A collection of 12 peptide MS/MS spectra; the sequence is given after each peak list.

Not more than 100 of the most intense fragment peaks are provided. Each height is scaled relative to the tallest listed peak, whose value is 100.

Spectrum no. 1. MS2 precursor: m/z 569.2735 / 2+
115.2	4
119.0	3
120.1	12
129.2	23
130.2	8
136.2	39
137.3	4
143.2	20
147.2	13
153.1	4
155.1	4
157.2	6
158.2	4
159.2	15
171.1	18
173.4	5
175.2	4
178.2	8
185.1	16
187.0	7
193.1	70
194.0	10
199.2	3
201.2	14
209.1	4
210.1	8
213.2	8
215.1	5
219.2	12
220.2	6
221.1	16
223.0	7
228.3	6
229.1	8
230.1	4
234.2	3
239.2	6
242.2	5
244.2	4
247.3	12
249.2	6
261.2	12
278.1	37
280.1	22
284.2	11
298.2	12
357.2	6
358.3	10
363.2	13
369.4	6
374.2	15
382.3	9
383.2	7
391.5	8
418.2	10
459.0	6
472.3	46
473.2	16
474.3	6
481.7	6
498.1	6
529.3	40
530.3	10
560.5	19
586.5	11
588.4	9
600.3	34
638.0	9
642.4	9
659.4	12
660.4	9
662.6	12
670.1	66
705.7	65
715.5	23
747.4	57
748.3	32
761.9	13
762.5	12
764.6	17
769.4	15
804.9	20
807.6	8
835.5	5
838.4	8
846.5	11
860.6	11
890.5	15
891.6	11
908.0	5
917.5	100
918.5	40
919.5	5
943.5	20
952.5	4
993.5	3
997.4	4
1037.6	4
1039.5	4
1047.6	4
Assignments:
- 120.1: immonium F
- 129.2: y1-H2O
- 136.2: immonium Y
- 147.2: y1
- 193.1: a2
- 221.1: b2
- 278.1: b3
- 357.2: y2-H2O
- 363.2: a4
- 374.2: y6(2+) or b4-NH3
- 472.3: y3
- 473.2: y3 13C
- 529.3: y4
- 530.3: y4 13C
- 560.5: prec-H2O(2+)
- 600.3: y5
- 747.4: y6
- 748.3: y6 13C
- 860.6: y7
- 917.5: y8
- 918.5: y8 13C
Top hit: GYGLFAGPC[+125.0477]K (0.90)

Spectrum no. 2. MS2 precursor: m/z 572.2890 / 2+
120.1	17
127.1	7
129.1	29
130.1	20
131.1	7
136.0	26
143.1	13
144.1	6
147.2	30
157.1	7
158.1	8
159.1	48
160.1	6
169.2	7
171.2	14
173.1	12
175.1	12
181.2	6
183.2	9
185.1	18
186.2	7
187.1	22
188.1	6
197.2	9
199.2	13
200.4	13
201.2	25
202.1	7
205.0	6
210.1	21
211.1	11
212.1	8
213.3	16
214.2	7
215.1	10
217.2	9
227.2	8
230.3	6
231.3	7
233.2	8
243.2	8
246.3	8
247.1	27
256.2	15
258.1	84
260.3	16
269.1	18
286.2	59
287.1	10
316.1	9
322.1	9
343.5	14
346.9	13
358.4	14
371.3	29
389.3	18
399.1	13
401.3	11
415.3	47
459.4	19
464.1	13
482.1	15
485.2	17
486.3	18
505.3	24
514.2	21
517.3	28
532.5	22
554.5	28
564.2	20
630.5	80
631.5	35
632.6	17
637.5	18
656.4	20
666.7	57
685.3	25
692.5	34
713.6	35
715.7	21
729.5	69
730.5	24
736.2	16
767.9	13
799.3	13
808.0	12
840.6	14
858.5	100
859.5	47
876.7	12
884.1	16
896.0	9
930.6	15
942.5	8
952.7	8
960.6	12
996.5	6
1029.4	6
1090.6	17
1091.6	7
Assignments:
- 147.2: y1
- 243.2: y2-NH3
- 258.1: a2
- 260.3: y2
- 286.2: b2
- 371.3: y3-H2O
- 389.3: y3
- 415.3: b3
- 514.2: b4
- 517.3: y4
- 630.5: y5
- 631.5: y5 13C
- 729.5: y6
- 730.5: y6 13C
- 858.5: y7
- 859.5: y7 13C
Top hit: GC[+125.0477]EVIQEIK (0.90)

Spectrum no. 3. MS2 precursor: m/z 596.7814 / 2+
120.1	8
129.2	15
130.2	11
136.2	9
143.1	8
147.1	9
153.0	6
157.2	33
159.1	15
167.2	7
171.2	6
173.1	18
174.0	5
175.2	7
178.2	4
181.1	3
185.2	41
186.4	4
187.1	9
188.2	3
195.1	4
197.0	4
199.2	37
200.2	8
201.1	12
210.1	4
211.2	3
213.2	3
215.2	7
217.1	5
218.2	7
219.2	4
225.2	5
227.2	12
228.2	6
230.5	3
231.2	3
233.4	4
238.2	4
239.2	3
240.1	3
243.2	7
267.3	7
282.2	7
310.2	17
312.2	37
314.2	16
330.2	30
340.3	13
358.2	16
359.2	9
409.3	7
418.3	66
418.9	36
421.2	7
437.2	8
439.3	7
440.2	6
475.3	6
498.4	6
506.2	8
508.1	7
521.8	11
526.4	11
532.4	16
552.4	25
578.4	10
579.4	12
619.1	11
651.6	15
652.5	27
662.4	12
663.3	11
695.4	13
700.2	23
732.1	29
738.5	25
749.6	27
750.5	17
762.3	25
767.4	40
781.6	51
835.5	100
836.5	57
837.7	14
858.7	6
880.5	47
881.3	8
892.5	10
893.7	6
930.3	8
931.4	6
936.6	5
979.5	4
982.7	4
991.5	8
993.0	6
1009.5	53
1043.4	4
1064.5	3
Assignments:
- 129.2: y1-H2O
- 136.2: immonium Y
- 147.1: y1
- 310.2: y2
- 330.2: a2
- 340.3: b2-H2O
- 358.2: b2
- 418.3: y7(2+)
- 421.2: y3-H2O
- 437.2: b3-H2O
- 439.3: y3
- 532.4: y8(2+)
- 552.4: y4
- 651.6: y5
- 738.5: y6
- 835.5: y7
- 836.5: y7 13C
Top hit: EC[+125.0477]PSVLEYK (0.90)

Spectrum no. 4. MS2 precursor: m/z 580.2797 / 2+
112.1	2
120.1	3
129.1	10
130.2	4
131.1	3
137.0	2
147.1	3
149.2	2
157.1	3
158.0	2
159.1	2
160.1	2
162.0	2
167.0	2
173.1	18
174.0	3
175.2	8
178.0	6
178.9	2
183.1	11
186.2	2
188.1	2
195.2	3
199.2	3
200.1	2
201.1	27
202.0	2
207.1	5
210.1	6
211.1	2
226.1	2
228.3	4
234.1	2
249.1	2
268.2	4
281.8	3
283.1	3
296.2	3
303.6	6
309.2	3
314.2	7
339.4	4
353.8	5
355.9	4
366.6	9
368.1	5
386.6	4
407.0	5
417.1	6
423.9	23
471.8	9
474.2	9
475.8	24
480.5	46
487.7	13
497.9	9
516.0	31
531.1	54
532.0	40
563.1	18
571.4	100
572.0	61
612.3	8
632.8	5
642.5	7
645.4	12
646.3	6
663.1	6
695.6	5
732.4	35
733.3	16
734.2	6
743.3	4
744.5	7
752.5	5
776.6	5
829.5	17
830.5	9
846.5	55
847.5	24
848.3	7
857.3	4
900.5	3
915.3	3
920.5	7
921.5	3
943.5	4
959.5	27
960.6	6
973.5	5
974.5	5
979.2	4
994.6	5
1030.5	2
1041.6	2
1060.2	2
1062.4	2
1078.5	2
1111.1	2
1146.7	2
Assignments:
- 173.1: a2
- 175.2: y1
- 183.1: b2-H2O
- 201.1: b2
- 296.2: b3-H2O
- 314.2: b3
- 423.9: y6(2+)
- 480.5: y7(2+)
- 516.0: y8(2+)
- 571.4: prec-H2O(2+)
- 645.4: y4
- 646.3: y4 13C
- 732.4: y5
- 733.3: y5 13C
- 743.3: b6
- 829.5: y6-NH3 or a7
- 846.5: y6
- 847.5: y6 13C
- 857.3: b7
- 959.5: y7
- 960.6: y7 13C
Top hit: EALNSC[+125.0477]NKR (0.90)

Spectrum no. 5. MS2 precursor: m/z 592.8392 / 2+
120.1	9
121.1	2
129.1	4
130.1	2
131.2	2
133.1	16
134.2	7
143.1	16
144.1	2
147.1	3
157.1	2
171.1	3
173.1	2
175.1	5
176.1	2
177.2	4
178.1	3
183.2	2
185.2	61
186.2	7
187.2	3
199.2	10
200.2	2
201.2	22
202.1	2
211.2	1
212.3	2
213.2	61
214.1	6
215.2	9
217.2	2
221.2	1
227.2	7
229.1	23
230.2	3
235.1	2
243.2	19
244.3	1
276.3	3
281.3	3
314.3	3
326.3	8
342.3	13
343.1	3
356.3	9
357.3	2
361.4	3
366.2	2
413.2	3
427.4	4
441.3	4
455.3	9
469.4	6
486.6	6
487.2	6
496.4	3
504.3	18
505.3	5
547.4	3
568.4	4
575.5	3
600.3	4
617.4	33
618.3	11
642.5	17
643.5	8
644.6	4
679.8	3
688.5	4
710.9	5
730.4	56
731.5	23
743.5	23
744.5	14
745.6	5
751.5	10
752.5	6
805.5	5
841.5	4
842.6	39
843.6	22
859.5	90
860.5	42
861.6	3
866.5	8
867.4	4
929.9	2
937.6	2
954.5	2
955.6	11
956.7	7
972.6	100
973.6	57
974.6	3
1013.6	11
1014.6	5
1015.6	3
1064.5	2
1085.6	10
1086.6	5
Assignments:
- 157.1: y1-H2O
- 175.1: y1
- 185.2: a2
- 213.2: b2
- 276.3: y2
- 326.3: b3
- 427.4: a4
- 455.3: b4
- 487.2: y3-NH3
- 504.3: y3
- 505.3: y3 13C
- 568.4: b5
- 600.3: y4-NH3
- 617.4: y4
- 618.3: y4 13C
- 730.4: y5
- 731.5: y5 13C
- 841.5: y6-H2O
- 859.5: y6
- 860.5: y6 13C
- 954.5: y7-H2O
- 955.6: y7-NH3
- 956.7: y7-NH3 13C
- 972.6: y7
- 973.6: y7 13C
- 1085.6: y8
- 1086.6: y8 13C
Top hit: VLIEILC[+125.0477]TR (0.90)

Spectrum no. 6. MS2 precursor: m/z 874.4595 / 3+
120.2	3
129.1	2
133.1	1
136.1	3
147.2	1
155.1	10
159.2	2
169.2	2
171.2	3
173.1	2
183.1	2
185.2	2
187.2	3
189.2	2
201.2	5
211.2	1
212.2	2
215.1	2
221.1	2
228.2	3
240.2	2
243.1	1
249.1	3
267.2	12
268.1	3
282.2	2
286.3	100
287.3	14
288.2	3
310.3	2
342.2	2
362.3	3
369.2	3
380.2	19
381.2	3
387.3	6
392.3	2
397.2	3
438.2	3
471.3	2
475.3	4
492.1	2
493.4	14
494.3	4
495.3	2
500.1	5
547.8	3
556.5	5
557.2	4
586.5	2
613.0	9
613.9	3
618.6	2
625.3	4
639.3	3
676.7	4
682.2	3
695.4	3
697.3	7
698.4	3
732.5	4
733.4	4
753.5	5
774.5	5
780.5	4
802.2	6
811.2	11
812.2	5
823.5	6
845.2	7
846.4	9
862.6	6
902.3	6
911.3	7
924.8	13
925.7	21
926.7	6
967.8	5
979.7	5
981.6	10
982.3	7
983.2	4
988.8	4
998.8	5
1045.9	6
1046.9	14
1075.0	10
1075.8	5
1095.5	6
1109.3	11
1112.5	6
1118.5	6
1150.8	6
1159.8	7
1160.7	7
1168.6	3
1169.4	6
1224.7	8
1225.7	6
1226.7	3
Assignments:
- 171.2: y2-H2O
- 189.2: y2
- 249.1: b2-H2O
- 267.2: b2
- 286.3: y3
- 362.3: b3-H2O
- 369.2: y4-H2O
- 380.2: b3
- 381.2: b3 13C
- 387.3: y4
- 475.3: b4-H2O
- 493.4: b4
- 494.3: b4 13C
- 613.0: b11(2+)
- 811.2: b15(2+)
- 924.8: b16(2+)
- 981.6: b17(2+)
- 1075.0: b19(2+)
- 1109.3: b20-H2O(2+)
- 1168.6: b21(2+)
- 1224.7: b11
- 1225.7: b11 13C
Top hit: EHILPSLAHLLPALDC[+125.0477]LEGSTPGL (0.90)

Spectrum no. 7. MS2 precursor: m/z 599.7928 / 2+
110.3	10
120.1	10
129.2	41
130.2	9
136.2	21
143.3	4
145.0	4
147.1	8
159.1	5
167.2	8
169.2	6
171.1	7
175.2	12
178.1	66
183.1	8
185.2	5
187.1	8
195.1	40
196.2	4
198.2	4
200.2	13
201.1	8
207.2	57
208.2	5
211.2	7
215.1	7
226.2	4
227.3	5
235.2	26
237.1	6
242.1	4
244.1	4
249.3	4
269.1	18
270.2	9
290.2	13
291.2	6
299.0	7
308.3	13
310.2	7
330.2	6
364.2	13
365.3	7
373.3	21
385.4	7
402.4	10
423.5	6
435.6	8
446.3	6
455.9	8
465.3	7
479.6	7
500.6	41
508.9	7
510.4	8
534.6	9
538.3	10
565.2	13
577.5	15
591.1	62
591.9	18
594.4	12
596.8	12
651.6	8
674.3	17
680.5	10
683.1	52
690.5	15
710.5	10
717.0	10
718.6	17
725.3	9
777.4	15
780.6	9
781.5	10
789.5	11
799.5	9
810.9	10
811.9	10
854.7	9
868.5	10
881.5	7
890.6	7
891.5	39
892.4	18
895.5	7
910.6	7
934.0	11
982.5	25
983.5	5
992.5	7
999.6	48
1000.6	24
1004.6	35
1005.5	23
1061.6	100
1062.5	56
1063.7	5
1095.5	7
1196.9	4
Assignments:
- 120.1: immonium F
- 167.2: a2
- 175.2: y1
- 195.1: b2
- 290.2: b3-H2O
- 308.3: b3
- 402.4: y3
- 446.3: y6(2+)
- 591.1: prec-H2O(2+)
- 777.4: y5
- 891.5: y6
- 910.6: b7
- 1004.6: y7
- 1005.5: y7 13C
- 1061.6: y8
- 1062.5: y8 13C
Top hit: HGINC[+125.0477]FINR (0.90)

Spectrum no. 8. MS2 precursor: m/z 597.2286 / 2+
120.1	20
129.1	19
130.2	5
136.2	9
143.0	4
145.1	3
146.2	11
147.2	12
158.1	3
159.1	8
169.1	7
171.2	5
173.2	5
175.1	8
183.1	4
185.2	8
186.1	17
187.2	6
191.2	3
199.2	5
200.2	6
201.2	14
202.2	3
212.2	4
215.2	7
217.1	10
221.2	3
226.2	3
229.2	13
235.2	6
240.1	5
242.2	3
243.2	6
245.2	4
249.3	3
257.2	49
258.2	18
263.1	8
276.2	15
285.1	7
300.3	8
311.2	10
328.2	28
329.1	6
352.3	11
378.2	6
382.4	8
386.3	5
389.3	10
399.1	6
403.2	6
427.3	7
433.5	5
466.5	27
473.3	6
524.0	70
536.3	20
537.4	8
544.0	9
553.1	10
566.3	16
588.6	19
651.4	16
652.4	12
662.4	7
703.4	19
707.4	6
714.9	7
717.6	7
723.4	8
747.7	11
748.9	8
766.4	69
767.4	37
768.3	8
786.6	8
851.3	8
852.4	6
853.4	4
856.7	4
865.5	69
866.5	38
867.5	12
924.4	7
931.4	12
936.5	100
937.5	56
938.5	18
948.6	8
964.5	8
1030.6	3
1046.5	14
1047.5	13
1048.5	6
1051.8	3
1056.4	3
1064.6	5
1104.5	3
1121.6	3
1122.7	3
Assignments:
- 136.2: immonium Y
- 158.1: y1-NH3
- 175.1: y1
- 235.2: a2
- 245.2: b2-H2O
- 263.1: b2
- 352.3: y4(2+)
- 403.2: y2
- 466.5: y5(2+)
- 473.3: b3-H2O
- 524.0: y6(2+)
- 566.3: y3
- 588.6: prec-H2O(2+)
- 703.4: y4
- 931.4: y5
- 1046.5: y6
Top hit: FDC[+125.0477]HYC[+125.0477]R (0.90)

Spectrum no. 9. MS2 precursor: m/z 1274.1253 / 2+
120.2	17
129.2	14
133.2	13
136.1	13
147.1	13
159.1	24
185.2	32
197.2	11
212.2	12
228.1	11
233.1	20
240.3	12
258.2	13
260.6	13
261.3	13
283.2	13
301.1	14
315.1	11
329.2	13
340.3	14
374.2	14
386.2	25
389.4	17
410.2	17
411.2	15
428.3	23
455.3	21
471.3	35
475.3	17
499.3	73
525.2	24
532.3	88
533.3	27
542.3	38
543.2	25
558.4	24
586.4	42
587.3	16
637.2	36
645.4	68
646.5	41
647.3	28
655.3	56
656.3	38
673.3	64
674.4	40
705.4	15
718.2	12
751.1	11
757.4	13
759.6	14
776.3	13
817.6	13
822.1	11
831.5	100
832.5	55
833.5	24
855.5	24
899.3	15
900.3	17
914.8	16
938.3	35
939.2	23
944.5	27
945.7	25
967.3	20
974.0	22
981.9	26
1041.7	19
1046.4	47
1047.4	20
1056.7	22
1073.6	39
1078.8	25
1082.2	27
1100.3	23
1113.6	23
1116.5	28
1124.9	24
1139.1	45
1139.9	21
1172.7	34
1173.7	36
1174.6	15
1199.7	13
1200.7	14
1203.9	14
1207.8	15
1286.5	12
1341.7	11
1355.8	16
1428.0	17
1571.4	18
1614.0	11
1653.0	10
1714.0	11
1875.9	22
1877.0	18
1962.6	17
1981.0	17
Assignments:
- 120.2: immonium F
- 129.2: y1-H2O
- 147.1: y1
- 159.1: immonium W
- 301.1: a4
- 329.2: b4
- 386.2: b5
- 471.3: a6
- 475.3: y4
- 499.3: b6
- 532.3: y5
- 533.3: y5 13C
- 558.4: a7
- 586.4: b7
- 587.3: b7 13C
- 645.4: y6
- 655.3: b8-H2O
- 673.3: b8
- 831.5: y7
- 832.5: y7 13C
- 938.3: y15(2+)
- 944.5: y8
- 1046.4: b11
- 1047.4: b11 13C
- 1172.7: y9
Top hit: AAEGGLSSPEFSELC[+125.0477]IWLGSQIK (0.90)

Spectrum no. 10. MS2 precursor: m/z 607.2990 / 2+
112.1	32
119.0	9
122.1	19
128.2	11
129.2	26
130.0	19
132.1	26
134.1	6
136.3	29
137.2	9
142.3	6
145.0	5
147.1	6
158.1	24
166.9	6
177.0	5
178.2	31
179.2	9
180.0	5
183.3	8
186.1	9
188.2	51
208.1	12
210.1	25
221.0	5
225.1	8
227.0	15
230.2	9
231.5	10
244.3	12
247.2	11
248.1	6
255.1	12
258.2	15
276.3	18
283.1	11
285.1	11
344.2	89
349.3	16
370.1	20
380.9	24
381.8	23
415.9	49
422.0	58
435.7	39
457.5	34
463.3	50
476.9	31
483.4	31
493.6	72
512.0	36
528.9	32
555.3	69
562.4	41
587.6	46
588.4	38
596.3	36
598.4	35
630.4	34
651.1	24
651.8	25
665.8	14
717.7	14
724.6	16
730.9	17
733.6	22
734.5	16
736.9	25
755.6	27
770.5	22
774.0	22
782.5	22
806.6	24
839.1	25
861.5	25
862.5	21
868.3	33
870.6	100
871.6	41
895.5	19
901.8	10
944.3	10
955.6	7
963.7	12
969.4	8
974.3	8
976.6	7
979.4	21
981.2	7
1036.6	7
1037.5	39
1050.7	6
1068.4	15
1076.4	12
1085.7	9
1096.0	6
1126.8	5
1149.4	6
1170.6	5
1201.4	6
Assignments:
- 247.2: y1
- 285.1: b2
- 344.2: y2
- 415.9: y6(2+)
- 463.3: y3-H2O or b4-H2O
- 596.3: b5
- 598.4: prec-H2O(2+)
- 733.6: b6
- 870.6: b7
- 871.6: b7 13C
- 1085.7: y8
Top hit: KRVPDHHPC[+125.0477] (0.90)

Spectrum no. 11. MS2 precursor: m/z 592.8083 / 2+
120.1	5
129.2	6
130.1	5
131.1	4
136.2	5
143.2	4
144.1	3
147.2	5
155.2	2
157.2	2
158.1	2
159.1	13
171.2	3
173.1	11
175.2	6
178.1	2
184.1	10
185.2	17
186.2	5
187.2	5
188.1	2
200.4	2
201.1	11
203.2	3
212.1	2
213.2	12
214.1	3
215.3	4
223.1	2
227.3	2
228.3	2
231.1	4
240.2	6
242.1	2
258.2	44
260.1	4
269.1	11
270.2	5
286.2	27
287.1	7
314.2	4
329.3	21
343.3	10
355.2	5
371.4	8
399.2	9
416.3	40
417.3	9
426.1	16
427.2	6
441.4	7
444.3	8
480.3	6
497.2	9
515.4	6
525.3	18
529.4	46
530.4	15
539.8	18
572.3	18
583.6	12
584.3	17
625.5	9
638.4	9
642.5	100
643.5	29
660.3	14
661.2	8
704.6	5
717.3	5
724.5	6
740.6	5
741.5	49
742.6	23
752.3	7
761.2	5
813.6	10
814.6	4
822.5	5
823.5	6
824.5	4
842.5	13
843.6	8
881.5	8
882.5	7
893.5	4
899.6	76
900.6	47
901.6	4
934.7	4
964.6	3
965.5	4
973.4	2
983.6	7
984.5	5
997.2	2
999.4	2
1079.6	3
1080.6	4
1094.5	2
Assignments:
- 157.2: y1-H2O
- 175.2: y1
- 258.2: a2
- 269.1: b2-NH3
- 286.2: b2
- 329.3: y3
- 343.3: b3
- 399.2: y4-NH3
- 416.3: y4
- 417.3: y4 13C
- 426.1: b4-H2O
- 427.2: b4-H2O 13C
- 444.3: b4
- 525.3: b5-H2O
- 529.4: y5
- 530.4: y5 13C
- 625.5: y6-NH3
- 638.4: b6-H2O
- 642.5: y6
- 643.5: y6 13C
- 724.5: y7-NH3
- 741.5: y7
- 742.6: y7 13C
- 842.5: y8
- 843.6: y8 13C
- 881.5: y9-H2O
- 899.6: y9
- 900.6: y9 13C
Top hit: GC[+125.0477]GTVLLSGPR (0.90)

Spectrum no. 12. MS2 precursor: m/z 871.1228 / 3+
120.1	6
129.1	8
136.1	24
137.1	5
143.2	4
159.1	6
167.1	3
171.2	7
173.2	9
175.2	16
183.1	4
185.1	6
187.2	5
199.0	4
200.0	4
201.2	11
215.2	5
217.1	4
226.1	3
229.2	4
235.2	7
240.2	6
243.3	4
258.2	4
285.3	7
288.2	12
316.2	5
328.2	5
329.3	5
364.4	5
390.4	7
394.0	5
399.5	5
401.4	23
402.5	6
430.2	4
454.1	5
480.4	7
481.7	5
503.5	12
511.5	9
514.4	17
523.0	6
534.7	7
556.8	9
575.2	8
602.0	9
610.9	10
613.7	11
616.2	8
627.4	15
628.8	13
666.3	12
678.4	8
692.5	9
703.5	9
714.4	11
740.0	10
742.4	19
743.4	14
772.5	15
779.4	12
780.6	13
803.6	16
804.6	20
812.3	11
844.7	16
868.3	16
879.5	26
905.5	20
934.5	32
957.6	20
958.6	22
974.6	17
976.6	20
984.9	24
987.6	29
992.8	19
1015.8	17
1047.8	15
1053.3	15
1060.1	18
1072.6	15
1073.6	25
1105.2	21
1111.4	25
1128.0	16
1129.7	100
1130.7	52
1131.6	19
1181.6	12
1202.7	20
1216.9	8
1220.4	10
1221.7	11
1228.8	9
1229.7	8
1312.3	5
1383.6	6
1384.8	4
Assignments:
- 136.1: immonium Y
- 143.2: b2
- 175.2: y1
- 200.0: b3
- 201.2: y3(2+)
- 288.2: y2
- 401.4: y3
- 402.5: y3 13C
- 514.4: y4
- 602.0: b12-H2O(2+)
- 610.9: b12(2+)
- 627.4: y5
- 692.5: b13(2+)
- 804.6: b9
- 905.5: b10
- 957.6: y8
- 974.6: b11-H2O
- 1072.6: y9
- 1129.7: y10
- 1130.7: y10 13C
- 1202.7: b12-H2O
- 1228.8: y11
- 1229.7: y11 13C
- 1383.6: b13
- 1384.8: b13 13C
Top hit: AAGIIHLGATSC[+125.0477]YVGDNTDLIILR (0.90)

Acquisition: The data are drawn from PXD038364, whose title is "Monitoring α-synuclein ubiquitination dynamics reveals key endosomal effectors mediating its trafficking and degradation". Material from Homo sapiens was analysed. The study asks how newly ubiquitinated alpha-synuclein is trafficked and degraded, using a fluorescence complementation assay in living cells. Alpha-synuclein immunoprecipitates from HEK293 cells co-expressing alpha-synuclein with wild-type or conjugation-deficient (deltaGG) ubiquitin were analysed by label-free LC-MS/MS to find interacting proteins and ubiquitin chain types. enzyme=trypsin. MS2 resolution: low (0.5 m/z tolerance).